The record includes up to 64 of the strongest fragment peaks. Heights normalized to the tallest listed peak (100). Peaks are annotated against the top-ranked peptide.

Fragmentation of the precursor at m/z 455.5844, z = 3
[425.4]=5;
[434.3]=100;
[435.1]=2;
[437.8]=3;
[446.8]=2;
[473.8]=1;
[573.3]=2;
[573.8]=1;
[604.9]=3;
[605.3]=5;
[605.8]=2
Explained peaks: -
Candidate: [TMTpro]-AM[Oxidation]AAAGRPGSR
Assignment confidence: 0.60
Not ruled out: something else (prob. 0.40)

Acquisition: Material from Streptomyces formicae was analysed. Conditions of this sample: material: whole-cell biomass; medium: SFM agar; time: 5 days growth. Digestion enzyme: trypsin. Instrument and fragmentation method: Orbitrap Eclipse, CID. Fragment tolerance: 0.5 m/z.